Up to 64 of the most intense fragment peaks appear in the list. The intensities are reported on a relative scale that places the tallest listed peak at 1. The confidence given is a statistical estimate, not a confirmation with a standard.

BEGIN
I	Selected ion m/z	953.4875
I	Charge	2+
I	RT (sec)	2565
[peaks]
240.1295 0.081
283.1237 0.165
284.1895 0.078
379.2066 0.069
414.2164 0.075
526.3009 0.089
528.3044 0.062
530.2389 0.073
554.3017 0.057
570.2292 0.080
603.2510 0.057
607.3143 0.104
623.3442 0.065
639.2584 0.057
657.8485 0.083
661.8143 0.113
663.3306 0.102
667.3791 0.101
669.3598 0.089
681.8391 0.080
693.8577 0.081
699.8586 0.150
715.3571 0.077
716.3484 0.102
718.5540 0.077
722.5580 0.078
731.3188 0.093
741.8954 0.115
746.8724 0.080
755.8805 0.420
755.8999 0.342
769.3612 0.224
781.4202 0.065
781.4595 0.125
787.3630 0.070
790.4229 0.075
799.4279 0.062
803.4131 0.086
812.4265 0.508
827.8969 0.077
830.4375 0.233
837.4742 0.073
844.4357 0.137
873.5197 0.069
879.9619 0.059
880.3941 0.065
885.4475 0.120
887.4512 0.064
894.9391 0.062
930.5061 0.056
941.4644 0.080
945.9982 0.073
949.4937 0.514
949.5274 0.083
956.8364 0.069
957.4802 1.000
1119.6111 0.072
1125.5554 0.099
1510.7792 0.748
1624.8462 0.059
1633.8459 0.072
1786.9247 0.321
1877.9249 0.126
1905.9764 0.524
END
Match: EKNC[Carbamidomethyl]AALGIPAGTNIIYT
Confidence: 85%
PTMs: carbamidomethylation on C4 | Error: -3.2 ppm | Matched intensity: 56% | Bond coverage: 8 of 17 | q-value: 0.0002 | Organism: Caulobacter vibrioides | Measured neutral mass: 1904.960 Da | Cleavage: one end was not made by the enzyme
Matched peaks: 283.1237 [y2], 623.3442 [y5], 781.4202 [y7], 949.4937 [y9], 1119.6111 [y11], 603.2510 [b5], 787.3630 [b7], 957.4802 [b9], 1125.5554 [b11], 1510.7792 [b15], 755.8805 [b15++], 812.4265 [b16++], 1786.9247 [b17], 879.9619 [y17-H2O++], 240.1295 [b2-H2O], 769.3612 [b7-H2O], 746.8724 [b15-H2O++], 803.4131 [b16-H2O++], 885.4475 [b17-NH3++], 1905.9764 [prec]

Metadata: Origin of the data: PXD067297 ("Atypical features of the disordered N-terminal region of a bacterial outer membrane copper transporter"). Origin (species): Caulobacter vibrioides NA1000. Cleavage enzyme: trypsin. Instrument: timsTOF Pro.